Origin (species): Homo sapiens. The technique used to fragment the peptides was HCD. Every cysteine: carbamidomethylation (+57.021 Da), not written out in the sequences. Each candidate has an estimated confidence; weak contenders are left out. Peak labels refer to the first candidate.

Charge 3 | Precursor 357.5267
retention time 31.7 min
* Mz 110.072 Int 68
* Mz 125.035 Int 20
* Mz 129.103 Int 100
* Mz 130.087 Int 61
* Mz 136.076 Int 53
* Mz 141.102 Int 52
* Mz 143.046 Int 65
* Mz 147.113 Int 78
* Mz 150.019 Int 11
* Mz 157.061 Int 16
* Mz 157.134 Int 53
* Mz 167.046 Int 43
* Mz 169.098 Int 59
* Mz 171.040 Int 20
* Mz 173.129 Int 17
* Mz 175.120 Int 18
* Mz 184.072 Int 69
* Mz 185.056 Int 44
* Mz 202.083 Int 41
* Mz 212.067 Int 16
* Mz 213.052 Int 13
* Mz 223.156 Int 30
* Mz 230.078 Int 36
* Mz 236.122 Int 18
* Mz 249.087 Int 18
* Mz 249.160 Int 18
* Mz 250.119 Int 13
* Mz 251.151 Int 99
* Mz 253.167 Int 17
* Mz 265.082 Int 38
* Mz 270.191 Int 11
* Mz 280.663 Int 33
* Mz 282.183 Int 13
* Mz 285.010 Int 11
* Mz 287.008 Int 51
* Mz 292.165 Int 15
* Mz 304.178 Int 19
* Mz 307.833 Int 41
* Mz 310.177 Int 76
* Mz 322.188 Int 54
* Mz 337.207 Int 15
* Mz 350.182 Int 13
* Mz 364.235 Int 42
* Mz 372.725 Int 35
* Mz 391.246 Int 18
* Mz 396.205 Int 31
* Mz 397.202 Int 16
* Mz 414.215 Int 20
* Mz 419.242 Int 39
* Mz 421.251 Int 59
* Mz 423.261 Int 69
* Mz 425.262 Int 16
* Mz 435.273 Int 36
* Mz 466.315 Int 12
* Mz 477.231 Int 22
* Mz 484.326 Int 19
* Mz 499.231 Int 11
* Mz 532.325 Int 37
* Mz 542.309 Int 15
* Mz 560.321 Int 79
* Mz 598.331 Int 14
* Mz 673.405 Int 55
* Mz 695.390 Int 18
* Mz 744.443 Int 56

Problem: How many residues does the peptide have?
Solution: A total of 9 residues.

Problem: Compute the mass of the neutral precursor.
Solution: The m/z less the proton mass (1.00728), all multiplied by 3, is 1069.558 Da.

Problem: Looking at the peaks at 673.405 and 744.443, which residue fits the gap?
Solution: With a residue mass of 71.037, alanine (A) matches the gap of 71.038.

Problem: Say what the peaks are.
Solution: 147.113 y1 +K | 310.177 y2 +Y | 423.261 y3 +L | 560.321 y4 +H | 280.663 y4^2 | 673.405 y5 +I | 337.207 y5^2 | 744.443 y6 +A | 372.725 y6^2 | 421.251 y7^2 +P | 230.078 b2 +ND | 129.103 y1-18 | 130.087 y1-17 | 292.165 y2-18 | 542.309 y4-18 | 212.067 b2-18 | 213.052 b2-17 | 202.083 a2 | 282.183 PAI internal | 322.188 AIH internal | 364.235 IHL internal | 414.215 HLY internal | 419.242 PAIH internal | 435.273 AIHL internal | 532.325 PAIHL internal | 695.390 PAIHLY internal | 110.072 immonium H | 136.076 immonium Y

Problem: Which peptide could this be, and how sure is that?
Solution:
1) NDPAIHLYK | confident

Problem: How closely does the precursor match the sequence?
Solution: Taking 357.5258 as the calculated m/z, the error equals +2.4 ppm.

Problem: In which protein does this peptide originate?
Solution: KICSTOR complex protein kaptin (KPTN, Q9Y664), residues 166 to 174.